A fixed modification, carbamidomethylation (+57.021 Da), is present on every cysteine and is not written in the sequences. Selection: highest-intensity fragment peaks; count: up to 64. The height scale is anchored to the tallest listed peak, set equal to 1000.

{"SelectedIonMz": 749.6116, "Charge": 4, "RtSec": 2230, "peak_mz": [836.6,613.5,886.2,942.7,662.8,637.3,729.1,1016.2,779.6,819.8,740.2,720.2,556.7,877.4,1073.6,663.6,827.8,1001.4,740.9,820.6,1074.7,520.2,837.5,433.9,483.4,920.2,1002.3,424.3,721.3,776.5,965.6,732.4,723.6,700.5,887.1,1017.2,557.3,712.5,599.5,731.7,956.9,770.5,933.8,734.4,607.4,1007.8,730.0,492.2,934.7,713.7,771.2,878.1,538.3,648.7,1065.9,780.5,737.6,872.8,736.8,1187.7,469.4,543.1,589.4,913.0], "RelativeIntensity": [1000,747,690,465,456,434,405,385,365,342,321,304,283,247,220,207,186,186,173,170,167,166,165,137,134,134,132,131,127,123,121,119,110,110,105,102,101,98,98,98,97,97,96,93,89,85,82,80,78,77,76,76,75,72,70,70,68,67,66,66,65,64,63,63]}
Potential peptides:
- KIDEHGADVFLVNTGWTGGGYGTGERMK | 0.99
Molecular formula: C131H199N37O42S
Precursor error: -4.0 ppm
From protein: Phosphoenolpyruvate carboxykinase (ATP) (pckA, P54418)
Position in protein: 413-440
Protein's organism: Bacillus subtilis
Fragment matches:
* 836.6 = y16 2+
* 613.5 = b11 2+
* 886.2 = y17 2+
* 942.7 = y18 2+ or b17 2+
* 662.8 = b12 2+
* 729.1 = y14 2+
* 1016.2 = y19 2+
* 779.6 = y15 2+
* 740.2 = b21 3+
* 556.7 = b10 2+ or y11 2+
* 520.2 = y15 3+
* 433.9 = b8 2+
* 483.4 = b9 2+
* 965.6 = b9
* 700.5 = y13 2+
* 770.5 = b14 2+ or y15-H2O 2+
* 607.4 = y12 2+
* 1065.9 = y20 2+

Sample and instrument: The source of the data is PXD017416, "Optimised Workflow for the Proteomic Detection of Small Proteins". Source organism: Bacillus subtilis subsp. subtilis str. 168. Sample details: strain: 168 trp+; material: cells (intracellular proteins); extract: Lys-C digest; method: LTQ Orbitrap Elite, CID. Peptides were fragmented with CID. Fragment m/z values are accurate only to about 0.5.